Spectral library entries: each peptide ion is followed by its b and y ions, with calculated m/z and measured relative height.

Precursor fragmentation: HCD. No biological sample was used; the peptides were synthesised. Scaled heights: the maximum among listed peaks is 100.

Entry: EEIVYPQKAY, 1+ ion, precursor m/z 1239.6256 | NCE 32
259.092   28 = b2
372.177   46 = b3
381.213   37 = y3
471.245   20 = b4
509.272   5 = y4
606.325   100 = y5
634.308   4 = b5
731.361   1 = b6
769.388   27 = y6
868.456   3 = y7
981.540   2 = y8
1058.552   8 = b9

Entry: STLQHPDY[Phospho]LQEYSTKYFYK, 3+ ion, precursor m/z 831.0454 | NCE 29
147.113   34 = y1
189.087   21 = b2
302.171   9 = b3
310.176   36 = y2
425.229   3 = y6++
430.230   14 = b4
457.245   22 = y3
468.745   14 = y7++
511.703   24 = b8++
550.277   50 = y8++
567.289   48 = b5
614.798   15 = y9++
620.308   30 = y4
632.274   33 = b10++
678.827   8 = y10++
696.795   29 = b11++
735.369   5 = y11++
748.403   18 = y5
779.368   12 = b7
849.451   29 = y6
856.884   7 = y12++
936.483   72 = y7
962.924   100 = y14++
1017.946   11 = b16++
1022.398   54 = b8
1031.453   54 = y15++
1091.480   15 = b17++
1099.546   52 = y8
1135.482   52 = b9
1152.025   8 = y17++
1228.589   41 = y9
1263.541   23 = b10
1356.647   9 = y10
1392.583   26 = b11
1555.646   6 = b12

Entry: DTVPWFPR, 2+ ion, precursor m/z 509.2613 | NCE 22
217.082   11 = b2
272.172   2 = y2
316.150   6 = b3
351.690   94 = y5++
401.224   14 = y6++
419.240   3 = y3
605.319   4 = y4
702.372   100 = y5
801.441   5 = y6

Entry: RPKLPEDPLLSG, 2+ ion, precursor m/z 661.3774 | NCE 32
163.071   15 = y2
254.161   8 = b2
276.155   9 = y3
361.221   11 = b6++
382.256   3 = b3
418.735   18 = b7++
467.261   26 = b8++
486.292   14 = y5
495.340   15 = b4
523.803   100 = b9++
580.345   41 = b10++
592.393   2 = b5
601.319   1 = y6
623.861   11 = b11++
721.436   17 = b6
827.415   2 = y8
836.462   63 = b7
933.515   4 = b8
1046.599   30 = b9
1159.683   6 = b10

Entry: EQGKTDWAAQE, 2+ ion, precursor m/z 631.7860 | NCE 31
148.060   26 = y1
258.108   100 = b2
276.119   65 = y2
347.156   21 = y3
418.193   6 = y4
443.225   4 = b4
458.712   12 = b8++
494.230   7 = b9++
544.273   5 = b5
558.259   2 = b10++
604.273   3 = y5
659.299   21 = b6
845.379   9 = b7
916.416   18 = b8
987.453   31 = b9
1005.464   23 = y9
1115.512   3 = b10

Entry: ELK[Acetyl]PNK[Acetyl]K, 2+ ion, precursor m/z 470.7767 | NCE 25
147.113   4 = y1
243.134   2 = b2
317.218   4 = y2
349.713   16 = y5++
413.239   9 = b3
431.261   3 = y3
528.314   100 = y4
698.420   11 = y5

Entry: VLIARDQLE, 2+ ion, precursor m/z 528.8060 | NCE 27
148.060   14 = y1
213.160   46 = b2
261.145   8 = y2
326.244   5 = b3
398.737   6 = b7++
422.730   10 = y7++
455.279   3 = b8++
479.272   4 = y8++
553.382   2 = b5
660.331   6 = y5
668.409   2 = b6
731.368   36 = y6
796.468   21 = b7
844.452   100 = y7
909.552   13 = b8
957.536   11 = y8

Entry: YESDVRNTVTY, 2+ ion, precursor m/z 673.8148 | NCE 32
182.081   75 = y1
283.129   100 = y2
293.113   61 = b2
380.145   4 = b3
432.696   3 = b7++
483.220   13 = b8++
495.172   4 = b4
583.278   4 = b10++
750.342   9 = b6
753.389   12 = y6
852.457   62 = y7
864.385   9 = b7
965.432   54 = b8
967.484   12 = y8
1054.516   96 = y9
1064.501   62 = b9
1165.548   18 = b10
1183.559   22 = y10

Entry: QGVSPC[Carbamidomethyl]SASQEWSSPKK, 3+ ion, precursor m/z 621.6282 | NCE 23
147.113   1 = y1
186.087   3 = b2
285.156   5 = b3
366.706   1 = y6++
372.188   1 = b4
372.261   2 = y3
459.293   2 = y4
538.772   4 = y9++
546.325   4 = y5
574.291   2 = y10++
617.807   5 = y11++
697.822   4 = y12++
732.404   4 = y6
746.348   100 = y13++
789.865   32 = y14++
839.399   7 = y15++
861.446   4 = y7
867.909   8 = y16++
989.505   2 = y8
1076.537   2 = y9

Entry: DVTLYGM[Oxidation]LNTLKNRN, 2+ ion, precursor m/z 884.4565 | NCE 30
215.103   35 = b2
289.162   11 = y2
316.150   100 = b3
403.205   32 = y3
429.234   32 = b4
531.300   27 = y4
588.811   16 = y10++
592.298   5 = b5
644.384   14 = y5
649.319   8 = b6
670.343   35 = y11++
726.885   30 = y12++
745.432   41 = y6
777.409   46 = y13++
796.355   5 = b7
818.430   16 = b14++
826.943   11 = y14++
859.474   38 = y7
972.559   32 = y8
1119.594   14 = y9
1176.615   70 = y10
1339.679   43 = y11
1452.763   8 = y12

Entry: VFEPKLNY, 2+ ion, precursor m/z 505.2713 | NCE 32
182.081   29 = y1
247.144   46 = b2
296.124   5 = y2
317.682   2 = y5++
376.187   4 = b3
409.208   5 = y3
537.303   15 = y4
601.334   3 = b5
634.356   100 = y5
714.419   4 = b6
763.398   24 = y6
828.461   3 = b7
910.467   16 = y7

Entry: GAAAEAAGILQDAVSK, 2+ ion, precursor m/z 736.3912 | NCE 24
129.066   2 = b2
147.113   3 = y1
200.103   20 = b3
234.145   24 = y2
271.140   22 = b4
333.213   7 = y3
400.183   23 = b5
404.250   7 = y4
471.220   33 = b6
519.277   12 = y5
536.803   2 = y11++
542.257   38 = b7
599.278   13 = b8
601.325   2 = y12++
636.843   3 = y13++
647.336   24 = y6
672.362   3 = y14++
712.362   21 = b9
760.420   58 = y7
825.446   9 = b10
873.504   17 = y8
930.525   100 = y9
953.505   3 = b11
1001.563   60 = y10
1068.532   2 = b12
1072.600   48 = y11
1139.569   3 = b13
1201.642   24 = y12
1238.638   6 = b14
1272.679   5 = y13
1325.670   2 = b15

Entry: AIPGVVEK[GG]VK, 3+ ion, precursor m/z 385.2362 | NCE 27
147.113   13 = y1
185.128   26 = b2
246.181   15 = y2
358.719   2 = y5++
408.253   1 = y6++
438.271   2 = b5
485.290   100 = y8++
488.319   24 = y3
617.362   33 = y4
716.430   46 = y5
815.499   22 = y6
872.520   52 = y7